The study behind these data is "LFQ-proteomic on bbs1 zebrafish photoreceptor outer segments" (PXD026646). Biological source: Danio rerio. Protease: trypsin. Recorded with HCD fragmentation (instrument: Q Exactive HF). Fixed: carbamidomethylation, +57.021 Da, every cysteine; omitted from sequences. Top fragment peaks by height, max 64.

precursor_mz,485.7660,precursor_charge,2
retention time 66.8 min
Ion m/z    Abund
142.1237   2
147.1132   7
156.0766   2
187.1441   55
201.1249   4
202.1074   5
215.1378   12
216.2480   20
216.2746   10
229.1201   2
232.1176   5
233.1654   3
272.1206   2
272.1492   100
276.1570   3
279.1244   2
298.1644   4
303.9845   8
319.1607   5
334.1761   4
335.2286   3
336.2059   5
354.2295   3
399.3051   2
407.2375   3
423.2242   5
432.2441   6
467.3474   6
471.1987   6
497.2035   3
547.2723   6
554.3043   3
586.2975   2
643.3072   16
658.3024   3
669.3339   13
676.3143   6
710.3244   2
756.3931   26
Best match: TIIGYFEK - confident, 99%
Theoretical neutral mass: 969.5171 Da
Precursor mass error: +0.3 ppm
Matched intensity: 36%
Cleavages seen: 6 of 7
Measured neutral mass: 969.517 Da
Order not fixed by the main ion series: T1-I2
Marked peaks: 147.1132 = y1 +K | 276.1570 = y2 +E | 423.2242 = y3 +F | 586.2975 = y4 +Y | 643.3072 = y5 +G | 756.3931 = y6 +I | 215.1378 = b2 +TI | 187.1441 = a2 | 334.1761 = internal IGY | 497.2035 = internal GYFE
Another precursor seems to contribute: VVHAFDIEDLGDK, charge 3, m/z 486.58; its peaks: 319.1607 = y3 | 336.2059 = b3 | 407.2375 = b4 | 432.2441 = y4 | 547.2723 = y5 | 669.3339 = b6 | 676.3143 = y6